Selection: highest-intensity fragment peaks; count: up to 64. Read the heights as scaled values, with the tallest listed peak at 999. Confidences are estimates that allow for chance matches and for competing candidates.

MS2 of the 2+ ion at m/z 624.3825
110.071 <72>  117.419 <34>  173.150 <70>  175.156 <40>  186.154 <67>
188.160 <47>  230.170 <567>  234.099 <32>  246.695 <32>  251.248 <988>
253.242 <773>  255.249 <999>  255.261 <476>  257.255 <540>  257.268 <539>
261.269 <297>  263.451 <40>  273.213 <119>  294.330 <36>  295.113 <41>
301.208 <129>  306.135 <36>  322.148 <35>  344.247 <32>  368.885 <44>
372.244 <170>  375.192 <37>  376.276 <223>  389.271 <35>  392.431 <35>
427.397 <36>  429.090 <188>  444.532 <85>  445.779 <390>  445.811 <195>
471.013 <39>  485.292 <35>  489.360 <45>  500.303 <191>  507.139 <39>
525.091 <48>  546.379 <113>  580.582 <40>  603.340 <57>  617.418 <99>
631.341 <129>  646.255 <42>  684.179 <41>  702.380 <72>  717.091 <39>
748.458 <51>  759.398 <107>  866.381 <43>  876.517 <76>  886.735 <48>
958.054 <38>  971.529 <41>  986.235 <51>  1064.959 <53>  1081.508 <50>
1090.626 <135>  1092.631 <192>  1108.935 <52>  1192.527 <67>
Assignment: [+229.1629]-AAQMAGLK[+229.1629] (firm, 99%)
PTMs: a TMT 6/10/11-plex tag on the N-terminus and a TMT 6/10/11-plex tag on K8
Chemical formula: C49[13C]8H100N12[15N]2O14S
Theoretical neutral mass: 1246.7473 Da
Error: +2.5 ppm
Intensity explained: 22%
Bond coverage: 7 of 7
Protein's organism: Cyprinodon variegatus
Neutral mass: 1246.750 Da
Termini: one end was not made by the enzyme
Marked peaks:
| m/z | ion |
|---|---|
| 376.28 | y1 +K[+229.1629] |
| 489.36 | y2 +L |
| 546.38 | y3 +G |
| 617.42 | y4 +A |
| 748.46 | y5 +M |
| 876.52 | y6 +Q |
| 301.21 | b1 +[+229.1629]-A |
| 372.24 | b2 +A |
| 500.30 | b3 +Q |
| 631.34 | b4 +M |
| 702.38 | b5 +A |
| 759.40 | b6 +G |
| 273.21 | a1 |
| 344.25 | a2 |
| 230.17 | intact tag |

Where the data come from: organism=Cyprinodon variegatus. Protein digestion was performed with trypsin. Which instrument? LTQ Orbitrap Elite.